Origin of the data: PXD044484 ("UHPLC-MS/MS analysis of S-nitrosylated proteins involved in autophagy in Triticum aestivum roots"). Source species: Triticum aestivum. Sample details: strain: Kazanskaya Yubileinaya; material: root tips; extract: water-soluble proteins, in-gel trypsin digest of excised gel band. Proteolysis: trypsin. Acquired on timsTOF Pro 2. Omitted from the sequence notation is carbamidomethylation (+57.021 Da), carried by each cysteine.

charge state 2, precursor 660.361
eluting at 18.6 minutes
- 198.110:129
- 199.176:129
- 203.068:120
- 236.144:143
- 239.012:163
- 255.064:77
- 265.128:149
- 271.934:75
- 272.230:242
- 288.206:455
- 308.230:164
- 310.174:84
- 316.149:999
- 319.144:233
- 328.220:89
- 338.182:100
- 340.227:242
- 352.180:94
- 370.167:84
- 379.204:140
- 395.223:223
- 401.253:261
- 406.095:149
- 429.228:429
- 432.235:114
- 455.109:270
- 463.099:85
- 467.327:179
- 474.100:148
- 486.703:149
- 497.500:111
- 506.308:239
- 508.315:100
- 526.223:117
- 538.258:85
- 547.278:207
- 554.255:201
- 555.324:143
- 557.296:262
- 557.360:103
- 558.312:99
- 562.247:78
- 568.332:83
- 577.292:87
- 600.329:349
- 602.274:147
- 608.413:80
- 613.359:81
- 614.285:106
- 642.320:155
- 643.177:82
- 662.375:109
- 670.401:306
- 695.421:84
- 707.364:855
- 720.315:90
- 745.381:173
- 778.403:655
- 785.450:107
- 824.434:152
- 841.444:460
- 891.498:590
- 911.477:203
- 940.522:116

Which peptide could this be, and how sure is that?
SDLLIASNPVYK
Confidence in the match: strong
Other candidates: SDLLLASNPVYK (very weak)

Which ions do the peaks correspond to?
203.068 b2
310.174 y2
316.149 b3
370.167 internal ASNP
429.228 b4
613.359 b6
707.364 y6
778.403 y7
891.498 y8
911.477 b9

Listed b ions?
b2, b3, b4, b6 and b9.

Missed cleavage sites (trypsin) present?
There are none.